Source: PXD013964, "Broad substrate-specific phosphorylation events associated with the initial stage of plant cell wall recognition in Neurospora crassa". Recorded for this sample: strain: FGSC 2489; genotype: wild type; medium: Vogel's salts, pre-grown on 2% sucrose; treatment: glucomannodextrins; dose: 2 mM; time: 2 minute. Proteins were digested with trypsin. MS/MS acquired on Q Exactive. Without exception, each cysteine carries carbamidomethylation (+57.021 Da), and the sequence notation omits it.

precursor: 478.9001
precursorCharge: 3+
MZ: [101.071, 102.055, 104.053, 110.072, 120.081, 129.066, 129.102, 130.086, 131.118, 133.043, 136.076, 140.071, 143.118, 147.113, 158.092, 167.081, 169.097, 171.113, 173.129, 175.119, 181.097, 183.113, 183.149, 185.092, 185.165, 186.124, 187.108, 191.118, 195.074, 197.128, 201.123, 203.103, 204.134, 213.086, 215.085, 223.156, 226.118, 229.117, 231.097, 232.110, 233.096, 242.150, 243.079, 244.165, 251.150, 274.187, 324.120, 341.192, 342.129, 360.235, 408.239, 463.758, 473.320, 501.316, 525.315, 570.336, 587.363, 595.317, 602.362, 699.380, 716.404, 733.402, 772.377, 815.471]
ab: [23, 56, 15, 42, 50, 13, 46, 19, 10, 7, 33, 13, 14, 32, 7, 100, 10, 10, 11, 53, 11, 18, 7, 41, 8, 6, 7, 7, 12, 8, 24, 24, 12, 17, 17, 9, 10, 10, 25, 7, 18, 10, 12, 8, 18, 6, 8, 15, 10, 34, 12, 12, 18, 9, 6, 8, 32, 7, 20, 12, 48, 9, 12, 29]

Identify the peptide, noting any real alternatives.
EMETEVENLGKR (0.99)

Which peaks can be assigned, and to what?
175.119 is y1, 360.235 is y3, 473.320 is y4, 587.363 is y5, 716.404 is y6, 815.471 is y7, 408.239 is y7^2+, 158.092 is y1-17, 570.336 is y5-17, 699.380 is y6-17, 463.758 is y8-18^2+, 243.079 is b2-18, 102.055 is a1, 233.096 is a2, 104.053 is immonium M